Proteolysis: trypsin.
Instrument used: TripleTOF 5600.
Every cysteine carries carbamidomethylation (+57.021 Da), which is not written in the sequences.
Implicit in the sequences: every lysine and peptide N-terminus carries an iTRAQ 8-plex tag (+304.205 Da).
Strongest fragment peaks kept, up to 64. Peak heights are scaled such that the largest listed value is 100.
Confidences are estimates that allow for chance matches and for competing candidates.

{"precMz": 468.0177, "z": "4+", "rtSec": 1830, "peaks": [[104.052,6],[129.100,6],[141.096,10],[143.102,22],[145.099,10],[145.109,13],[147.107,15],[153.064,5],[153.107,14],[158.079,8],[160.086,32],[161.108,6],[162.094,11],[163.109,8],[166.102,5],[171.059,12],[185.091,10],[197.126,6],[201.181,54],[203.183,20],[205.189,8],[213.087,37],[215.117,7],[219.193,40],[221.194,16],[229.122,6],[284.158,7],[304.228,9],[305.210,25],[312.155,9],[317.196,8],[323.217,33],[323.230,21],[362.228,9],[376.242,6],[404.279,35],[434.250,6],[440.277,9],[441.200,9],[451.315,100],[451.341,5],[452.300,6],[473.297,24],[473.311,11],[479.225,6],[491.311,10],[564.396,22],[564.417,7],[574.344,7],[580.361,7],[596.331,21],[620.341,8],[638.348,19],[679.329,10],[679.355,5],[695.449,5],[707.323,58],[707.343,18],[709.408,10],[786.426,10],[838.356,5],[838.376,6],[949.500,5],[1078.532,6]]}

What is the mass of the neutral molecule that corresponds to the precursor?
It comes to 1868.042 Da, via (m/z − 1.00728) × 4.

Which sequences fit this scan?
VSM(ox)PDVELNLK (99%)

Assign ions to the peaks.
104.05 immonium M | 305.21 intact tag | 312.16 internal-PDV | 404.28 b1 | 451.32 y1 | 473.30 b2-H2O | 491.31 b2 | 564.40 y2 | 574.34 b3-CH4SO | 638.35 b3 | 786.43 b5-CH4SO | 949.50 b6 | 1078.53 b7

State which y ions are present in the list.
y1 and y2.

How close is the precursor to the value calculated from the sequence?
theoretical_mz=468.0207; error=-6.5 ppm.

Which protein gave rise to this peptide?
AHNAK nucleoprotein (Ahnak, E9Q616), residues 3143 to 3153.